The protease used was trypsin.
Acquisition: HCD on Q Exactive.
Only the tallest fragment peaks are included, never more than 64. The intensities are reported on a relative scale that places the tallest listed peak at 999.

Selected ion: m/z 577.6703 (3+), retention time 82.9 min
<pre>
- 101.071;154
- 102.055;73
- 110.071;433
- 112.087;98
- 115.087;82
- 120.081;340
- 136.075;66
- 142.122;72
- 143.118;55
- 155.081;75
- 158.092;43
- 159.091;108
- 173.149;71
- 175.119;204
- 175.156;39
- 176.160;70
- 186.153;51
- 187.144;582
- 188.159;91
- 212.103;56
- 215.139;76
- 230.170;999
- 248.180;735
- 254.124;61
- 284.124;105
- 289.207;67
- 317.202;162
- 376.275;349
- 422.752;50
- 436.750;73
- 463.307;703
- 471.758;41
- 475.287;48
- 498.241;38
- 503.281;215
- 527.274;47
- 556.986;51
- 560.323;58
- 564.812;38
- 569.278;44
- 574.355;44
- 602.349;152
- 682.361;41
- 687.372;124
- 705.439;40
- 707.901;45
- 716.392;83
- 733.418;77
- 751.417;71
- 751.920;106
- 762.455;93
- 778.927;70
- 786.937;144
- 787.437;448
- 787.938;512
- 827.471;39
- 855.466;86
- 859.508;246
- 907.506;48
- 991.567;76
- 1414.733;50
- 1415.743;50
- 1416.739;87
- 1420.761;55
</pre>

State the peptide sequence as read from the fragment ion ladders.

Converting the precursor at m/z 577.6703 (3+) to neutral mass gives 1729.989 Da.

y ladder, starting at 19.018 for water plus a proton, read from the C-terminus:
y1 376.275: +357.257 = K(+229.16)
y2 463.307: +87.032 = S
y4 705.439: +242.132 = a gap consistent with E + L/I
y5 762.455: +57.016 = G
y6 859.508: +97.053 = P
Delta mass, final y ion to intact peptide (MH+): 871.49 = a gap, left open

b series, N-terminal end first, starting from the mass of a proton (1.007):
b1 317.202: +316.195 = S with the terminal +229.16
b2 503.281: +186.079 = W
b3 602.349: +99.068 = V
b4 716.392: +114.043 = N

Joining the ladders at b 716.392 and y 859.508: 156.10 = R

The steps fix (tmt)-SWVNRPG[242.132]SK(tmt), where a mass stands for residues that they leave open.

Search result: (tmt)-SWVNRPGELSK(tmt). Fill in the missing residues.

EL accounts for the 242.132 gap (calc. 242.127).
The peptide's calculated mass is 1729.988 Da.

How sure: 99%
Peak assignments: 376.275: y1+, 463.307: y2+, 705.439: y4+, 762.455: y5+, 859.508: y6+, 707.901: y10++, 317.202: b1+, 503.281: b2+, 602.349: b3+, 716.392: b4+, 436.750: b5++, 855.466: b5-NH3+, 289.207: a1+, 475.287: a2+, 574.355: a3+, 284.124: int. PGE, 102.055: imm E, 112.087: imm R-NH3, 159.091: imm W, 230.170: whole tag